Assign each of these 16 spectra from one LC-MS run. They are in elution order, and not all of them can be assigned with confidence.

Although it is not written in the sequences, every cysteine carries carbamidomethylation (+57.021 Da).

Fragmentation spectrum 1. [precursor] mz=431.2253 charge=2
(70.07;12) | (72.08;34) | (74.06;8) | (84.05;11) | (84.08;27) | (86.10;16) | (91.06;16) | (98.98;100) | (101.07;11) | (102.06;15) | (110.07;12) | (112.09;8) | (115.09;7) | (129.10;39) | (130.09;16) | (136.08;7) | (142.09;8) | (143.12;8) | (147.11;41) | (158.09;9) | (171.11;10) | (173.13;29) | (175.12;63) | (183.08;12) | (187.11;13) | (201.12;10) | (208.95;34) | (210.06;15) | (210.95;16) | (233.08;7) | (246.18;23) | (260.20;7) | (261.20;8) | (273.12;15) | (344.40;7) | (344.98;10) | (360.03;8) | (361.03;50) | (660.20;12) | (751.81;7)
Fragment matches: no ion series assigned
ID: unassigned
Measured neutral mass: 860.436 Da

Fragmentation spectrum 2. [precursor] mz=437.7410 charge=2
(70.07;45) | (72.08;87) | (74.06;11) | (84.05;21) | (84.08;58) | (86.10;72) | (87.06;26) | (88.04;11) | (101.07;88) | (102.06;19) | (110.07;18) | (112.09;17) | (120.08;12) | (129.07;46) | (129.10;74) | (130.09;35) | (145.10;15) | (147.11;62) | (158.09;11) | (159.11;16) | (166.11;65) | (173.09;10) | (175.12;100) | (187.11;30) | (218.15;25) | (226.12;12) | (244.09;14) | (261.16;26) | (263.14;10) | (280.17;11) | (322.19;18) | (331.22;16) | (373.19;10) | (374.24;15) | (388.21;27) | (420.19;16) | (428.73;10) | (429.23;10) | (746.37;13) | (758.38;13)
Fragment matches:
84.05	imm(E-H2O)
84.08	imm(K-NH3)
87.06	imm(N)
102.06	imm(E)
129.10	y1-H2O
130.09	y1-NH3
147.11	y1
226.12	b2-NH3
261.16	y2
428.73	precursor-H2O(2+)
429.23	precursor-NH3(2+)
746.37	y6
ID: KNEKNNK
Est. probability: 0.65
Competing matches: other (0.35)
Measured neutral mass: 873.467 Da

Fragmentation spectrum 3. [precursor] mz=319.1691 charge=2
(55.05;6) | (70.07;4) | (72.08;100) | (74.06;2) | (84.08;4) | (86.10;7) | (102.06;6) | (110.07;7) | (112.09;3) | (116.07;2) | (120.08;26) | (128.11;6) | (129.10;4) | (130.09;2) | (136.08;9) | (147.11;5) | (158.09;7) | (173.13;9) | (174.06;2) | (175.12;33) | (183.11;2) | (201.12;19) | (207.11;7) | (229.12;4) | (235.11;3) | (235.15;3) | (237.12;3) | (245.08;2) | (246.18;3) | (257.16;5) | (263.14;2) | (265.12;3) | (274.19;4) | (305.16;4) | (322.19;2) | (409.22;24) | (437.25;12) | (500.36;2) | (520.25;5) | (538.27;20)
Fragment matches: no ion series assigned
ID: unidentified
Measured neutral mass: 636.324 Da

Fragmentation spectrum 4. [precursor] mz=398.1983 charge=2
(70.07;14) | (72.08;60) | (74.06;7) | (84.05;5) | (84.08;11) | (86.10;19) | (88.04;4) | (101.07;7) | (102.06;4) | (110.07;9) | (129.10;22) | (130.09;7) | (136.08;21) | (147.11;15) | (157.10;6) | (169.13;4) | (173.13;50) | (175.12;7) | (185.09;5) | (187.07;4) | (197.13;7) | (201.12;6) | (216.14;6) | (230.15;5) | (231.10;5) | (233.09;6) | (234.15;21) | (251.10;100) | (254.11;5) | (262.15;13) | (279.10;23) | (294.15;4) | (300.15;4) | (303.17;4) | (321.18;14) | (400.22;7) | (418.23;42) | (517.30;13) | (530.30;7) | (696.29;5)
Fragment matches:
70.07	imm(P)
72.08	imm(V)
84.08	imm(K-NH3)
88.04	a1
129.10	y1-H2O
130.09	y1-NH3
136.08	imm(Y)
147.11	y1
157.10	internal PS-CO
169.13	internal VP-CO
185.09	internal PS
197.13	internal VP
216.14	y2-H2O
234.15	y2
251.10	a2
279.10	b2
303.17	y3-H2O
321.18	y3
400.22	y4-H2O
418.23	y4
517.30	y5
ID: DYVPSSK
Est. probability: 0.95
Competing matches: nothing close
Calculated mass: 794.3810 Da; Precursor mass error: +1.3 ppm; Protein match: Calcium-transporting ATPase (mca-3, O76832); Position in protein: 611-617; Organism: Caenorhabditis elegans; Measured neutral mass: 794.382 Da

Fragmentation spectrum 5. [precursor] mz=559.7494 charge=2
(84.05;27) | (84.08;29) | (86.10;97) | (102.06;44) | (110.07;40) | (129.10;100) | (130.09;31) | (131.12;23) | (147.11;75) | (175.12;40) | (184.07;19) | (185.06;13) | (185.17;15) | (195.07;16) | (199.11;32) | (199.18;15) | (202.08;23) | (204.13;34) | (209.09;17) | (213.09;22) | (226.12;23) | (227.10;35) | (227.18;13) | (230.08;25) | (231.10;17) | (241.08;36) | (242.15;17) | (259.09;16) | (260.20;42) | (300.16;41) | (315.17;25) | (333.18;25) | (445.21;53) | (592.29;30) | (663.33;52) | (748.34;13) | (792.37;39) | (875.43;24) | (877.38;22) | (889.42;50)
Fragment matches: no ion series assigned
ID: no reliable match
Measured neutral mass: 1117.484 Da

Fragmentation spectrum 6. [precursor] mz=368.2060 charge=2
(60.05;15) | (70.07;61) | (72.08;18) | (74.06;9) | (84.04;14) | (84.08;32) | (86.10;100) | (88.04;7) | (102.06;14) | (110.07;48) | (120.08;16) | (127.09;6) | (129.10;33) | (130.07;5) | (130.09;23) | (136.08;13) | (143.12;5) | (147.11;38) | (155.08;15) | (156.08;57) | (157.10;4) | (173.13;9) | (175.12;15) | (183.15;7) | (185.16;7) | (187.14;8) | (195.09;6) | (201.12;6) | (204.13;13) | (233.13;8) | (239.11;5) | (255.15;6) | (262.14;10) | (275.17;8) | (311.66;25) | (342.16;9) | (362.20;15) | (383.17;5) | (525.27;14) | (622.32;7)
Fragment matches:
60.05	imm(S)
70.07	imm(P)
84.08	imm(K-NH3)
86.10	imm(L/I)
129.10	y1-H2O
130.09	y1-NH3
136.08	imm(Y)
147.11	y1
183.15	a2
204.13	y2
275.17	y3
311.66	y6(2+)
362.20	y4
525.27	y5
622.32	y6
ID: LPYSAGK
Est. probability: 0.95
Competing matches: nothing close
Calculated mass: 734.3963 Da; Precursor mass error: +1.6 ppm; Measured neutral mass: 734.397 Da

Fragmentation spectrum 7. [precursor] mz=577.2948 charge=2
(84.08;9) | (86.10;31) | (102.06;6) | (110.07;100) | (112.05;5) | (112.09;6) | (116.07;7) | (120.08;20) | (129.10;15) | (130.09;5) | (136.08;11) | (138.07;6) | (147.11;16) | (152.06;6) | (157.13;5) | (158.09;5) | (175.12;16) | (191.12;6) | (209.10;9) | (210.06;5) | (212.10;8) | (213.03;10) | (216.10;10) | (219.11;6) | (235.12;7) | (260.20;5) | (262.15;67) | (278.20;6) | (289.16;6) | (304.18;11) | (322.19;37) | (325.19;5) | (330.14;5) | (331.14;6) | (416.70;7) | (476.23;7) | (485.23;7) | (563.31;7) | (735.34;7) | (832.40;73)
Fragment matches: no ion series assigned
ID: not identified
Measured neutral mass: 1152.575 Da

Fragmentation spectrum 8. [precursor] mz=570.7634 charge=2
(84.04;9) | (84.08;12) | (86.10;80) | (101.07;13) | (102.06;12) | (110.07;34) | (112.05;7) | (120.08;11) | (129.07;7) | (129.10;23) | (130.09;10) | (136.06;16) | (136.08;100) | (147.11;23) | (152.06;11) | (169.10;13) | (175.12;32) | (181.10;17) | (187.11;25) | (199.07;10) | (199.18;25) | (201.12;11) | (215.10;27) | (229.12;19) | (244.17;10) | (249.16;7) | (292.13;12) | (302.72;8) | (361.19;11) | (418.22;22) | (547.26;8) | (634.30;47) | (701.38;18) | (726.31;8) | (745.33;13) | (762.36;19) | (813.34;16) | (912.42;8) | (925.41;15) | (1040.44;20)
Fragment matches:
84.04	imm(E-H2O)
101.07	imm(Q)
102.06	imm(E)
136.08	imm(Y)
175.12	y1
187.11	a2
215.10	b2
292.13	internal YQ
418.22	y3
547.26	y4
634.30	y5
745.33	y6-NH3
762.36	y6
925.41	y7
1040.44	y8
ID: VDYQSEGWR at M+1
Est. probability: 0.90
Competing matches: nothing close
Calculated mass: 1138.5043 Da; Measured neutral mass: 1139.512 Da (M+1 peak)

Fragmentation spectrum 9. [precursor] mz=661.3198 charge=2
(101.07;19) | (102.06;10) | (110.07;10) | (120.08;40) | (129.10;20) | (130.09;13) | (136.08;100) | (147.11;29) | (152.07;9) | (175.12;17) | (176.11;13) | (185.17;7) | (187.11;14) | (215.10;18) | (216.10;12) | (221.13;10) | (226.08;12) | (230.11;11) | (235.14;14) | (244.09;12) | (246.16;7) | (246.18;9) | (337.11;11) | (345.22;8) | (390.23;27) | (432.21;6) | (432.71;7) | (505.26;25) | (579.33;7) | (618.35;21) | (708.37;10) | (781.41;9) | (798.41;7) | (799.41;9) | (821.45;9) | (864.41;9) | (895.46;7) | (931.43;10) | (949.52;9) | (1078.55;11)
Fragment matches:
101.07	a1
102.06	imm(E)
120.08	imm(F)
129.10	y1-H2O
130.09	y1-NH3
147.11	y1
216.10	a2
226.08	b2-H2O
244.09	b2
579.33	y4
708.37	y5
821.45	y6
949.52	y7
1078.55	y8
ID: QDEQIERFEK
Est. probability: 0.90
Competing matches: nothing close
Calculated mass: 1320.6310 Da; Precursor mass error: -4.5 ppm; Protein match: Ankyrin repeat domain-containing protein 36C (ANKRD36C, Q5JPF3); Position in protein: 1755-1764; Organism: Homo sapiens; Measured neutral mass: 1320.625 Da

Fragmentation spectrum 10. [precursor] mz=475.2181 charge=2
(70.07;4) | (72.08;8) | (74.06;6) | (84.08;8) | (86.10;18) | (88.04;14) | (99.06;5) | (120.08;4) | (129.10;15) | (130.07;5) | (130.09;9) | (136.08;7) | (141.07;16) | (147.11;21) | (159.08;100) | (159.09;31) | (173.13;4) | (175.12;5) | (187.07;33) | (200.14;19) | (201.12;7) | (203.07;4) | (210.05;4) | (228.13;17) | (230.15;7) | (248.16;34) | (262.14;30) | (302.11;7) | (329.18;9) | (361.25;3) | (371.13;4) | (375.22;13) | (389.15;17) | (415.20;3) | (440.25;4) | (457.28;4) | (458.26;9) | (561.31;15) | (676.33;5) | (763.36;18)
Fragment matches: no ion series assigned
ID: unassigned
Measured neutral mass: 948.422 Da

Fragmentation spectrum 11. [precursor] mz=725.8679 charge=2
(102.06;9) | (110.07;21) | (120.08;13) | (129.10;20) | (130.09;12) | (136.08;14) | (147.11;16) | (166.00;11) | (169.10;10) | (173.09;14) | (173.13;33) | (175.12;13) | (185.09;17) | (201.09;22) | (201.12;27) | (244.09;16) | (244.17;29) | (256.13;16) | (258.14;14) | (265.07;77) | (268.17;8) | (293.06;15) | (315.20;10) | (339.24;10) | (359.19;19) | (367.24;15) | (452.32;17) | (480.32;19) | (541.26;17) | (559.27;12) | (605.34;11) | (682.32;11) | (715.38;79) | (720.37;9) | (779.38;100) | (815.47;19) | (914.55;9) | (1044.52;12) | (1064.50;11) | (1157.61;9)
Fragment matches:
102.06	imm(E)
129.10	y1-H2O
130.09	y1-NH3
136.08	imm(Y)
147.11	y1
173.09	a2
201.09	b2
258.14	internal SGL
359.19	internal TSGL
541.26	b6-H2O
559.27	b6
682.32	y5
715.38	y6-CH4SO
779.38	y6
ID: AETSGLIPPYQM(ox)K
Est. probability: 0.85
Competing matches: other (0.15)
Calculated mass: 1449.7174 Da; Precursor mass error: +2.7 ppm; Measured neutral mass: 1449.721 Da

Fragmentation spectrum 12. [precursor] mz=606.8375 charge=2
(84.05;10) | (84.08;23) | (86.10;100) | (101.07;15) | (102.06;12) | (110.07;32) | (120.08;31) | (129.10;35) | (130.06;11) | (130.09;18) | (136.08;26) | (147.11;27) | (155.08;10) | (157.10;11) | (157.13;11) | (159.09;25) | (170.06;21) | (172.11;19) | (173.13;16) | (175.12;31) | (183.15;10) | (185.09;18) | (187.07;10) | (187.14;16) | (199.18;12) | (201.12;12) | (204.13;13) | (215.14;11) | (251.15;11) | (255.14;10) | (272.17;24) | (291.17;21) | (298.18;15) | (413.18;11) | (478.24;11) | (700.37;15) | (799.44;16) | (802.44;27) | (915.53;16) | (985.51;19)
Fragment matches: no ion series assigned
ID: no confident match
Measured neutral mass: 1211.660 Da

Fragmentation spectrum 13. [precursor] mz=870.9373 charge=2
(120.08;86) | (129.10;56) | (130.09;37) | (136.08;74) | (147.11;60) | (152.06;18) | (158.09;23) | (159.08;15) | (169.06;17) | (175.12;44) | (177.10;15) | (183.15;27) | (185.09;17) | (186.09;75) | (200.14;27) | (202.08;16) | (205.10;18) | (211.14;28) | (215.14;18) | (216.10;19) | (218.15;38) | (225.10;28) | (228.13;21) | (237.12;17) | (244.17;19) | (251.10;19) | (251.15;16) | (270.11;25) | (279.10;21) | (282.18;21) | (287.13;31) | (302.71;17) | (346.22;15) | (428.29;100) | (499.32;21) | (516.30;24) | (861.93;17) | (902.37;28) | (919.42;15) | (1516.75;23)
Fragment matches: no ion series assigned
ID: not identified
Measured neutral mass: 1739.860 Da

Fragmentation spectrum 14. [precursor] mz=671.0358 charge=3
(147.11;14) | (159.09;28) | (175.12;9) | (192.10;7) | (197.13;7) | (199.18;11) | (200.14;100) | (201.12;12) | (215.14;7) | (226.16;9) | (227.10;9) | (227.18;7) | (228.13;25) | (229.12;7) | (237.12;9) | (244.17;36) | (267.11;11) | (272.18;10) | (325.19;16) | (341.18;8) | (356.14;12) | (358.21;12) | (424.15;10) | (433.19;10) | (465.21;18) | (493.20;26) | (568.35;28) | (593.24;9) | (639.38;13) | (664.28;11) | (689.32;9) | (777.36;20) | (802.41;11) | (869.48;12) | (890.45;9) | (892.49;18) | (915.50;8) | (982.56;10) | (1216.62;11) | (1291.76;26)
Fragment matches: no ion series assigned
ID: unassigned
Measured neutral mass: 2010.086 Da

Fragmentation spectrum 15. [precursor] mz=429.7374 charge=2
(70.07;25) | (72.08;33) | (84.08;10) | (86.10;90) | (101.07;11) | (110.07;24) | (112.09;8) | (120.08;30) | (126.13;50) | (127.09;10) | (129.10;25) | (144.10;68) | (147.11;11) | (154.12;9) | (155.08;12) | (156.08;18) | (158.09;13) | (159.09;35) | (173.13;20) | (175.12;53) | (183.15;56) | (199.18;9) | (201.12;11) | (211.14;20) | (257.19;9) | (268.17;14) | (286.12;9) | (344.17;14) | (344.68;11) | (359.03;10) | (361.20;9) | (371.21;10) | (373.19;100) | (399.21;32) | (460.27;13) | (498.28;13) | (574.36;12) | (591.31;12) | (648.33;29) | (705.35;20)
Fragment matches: no ion series assigned
ID: no reliable match
Measured neutral mass: 857.460 Da

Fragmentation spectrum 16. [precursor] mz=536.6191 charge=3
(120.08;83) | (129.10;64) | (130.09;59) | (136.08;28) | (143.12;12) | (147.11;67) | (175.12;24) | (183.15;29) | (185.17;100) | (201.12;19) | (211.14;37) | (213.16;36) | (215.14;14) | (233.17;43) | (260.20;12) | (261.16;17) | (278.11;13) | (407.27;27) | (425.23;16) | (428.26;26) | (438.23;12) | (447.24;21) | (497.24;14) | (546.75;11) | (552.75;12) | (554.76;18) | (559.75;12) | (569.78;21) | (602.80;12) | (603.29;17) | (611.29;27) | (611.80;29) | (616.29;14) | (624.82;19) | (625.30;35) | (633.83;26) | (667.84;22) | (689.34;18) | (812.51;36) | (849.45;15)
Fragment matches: no ion series assigned
ID: unassigned
Measured neutral mass: 1606.835 Da

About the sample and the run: Organisms in this study: Caenorhabditis elegans and Homo sapiens. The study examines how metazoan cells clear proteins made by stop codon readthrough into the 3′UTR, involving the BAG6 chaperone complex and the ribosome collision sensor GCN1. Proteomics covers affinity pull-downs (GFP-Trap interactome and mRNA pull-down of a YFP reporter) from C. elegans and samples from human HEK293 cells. The protease used was trypsin. MS instrument: Q Exactive HF | fragmentation: HCD.